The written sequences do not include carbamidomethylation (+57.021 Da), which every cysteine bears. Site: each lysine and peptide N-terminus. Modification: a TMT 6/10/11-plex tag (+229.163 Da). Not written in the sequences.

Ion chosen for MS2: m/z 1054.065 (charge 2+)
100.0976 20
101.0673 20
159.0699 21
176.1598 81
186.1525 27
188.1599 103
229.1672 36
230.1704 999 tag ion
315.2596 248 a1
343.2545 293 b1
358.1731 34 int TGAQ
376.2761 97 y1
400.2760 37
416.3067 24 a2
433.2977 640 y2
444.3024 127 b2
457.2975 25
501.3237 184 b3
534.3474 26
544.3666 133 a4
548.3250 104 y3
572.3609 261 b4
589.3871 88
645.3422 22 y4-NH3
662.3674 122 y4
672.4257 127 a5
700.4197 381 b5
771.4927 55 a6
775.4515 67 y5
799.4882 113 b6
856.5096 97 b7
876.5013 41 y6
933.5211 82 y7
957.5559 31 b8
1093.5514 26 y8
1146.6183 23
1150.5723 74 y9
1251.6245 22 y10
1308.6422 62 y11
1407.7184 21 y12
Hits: {"ITGAQVGTGCGTLNDGK": "99%"}
Mods: only the fixed ones
Molecular formula: C82[13C]8H153N23[15N]2O30S
Calculated monoisotopic mass: 2106.1145 Da
Backbone bonds with an ion: 16 of 16
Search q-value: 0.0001
From protein: Reelin (RELN, P78509)
Residues: 1465-1481
Neutral mass: 2106.115 Da
Order not fixed by the main ion series: none

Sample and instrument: The biological source of the sample is Homo sapiens. Sample details: material: secretome (cell culture supernatant). The digesting enzyme was trypsin. Data were collected on Q Exactive.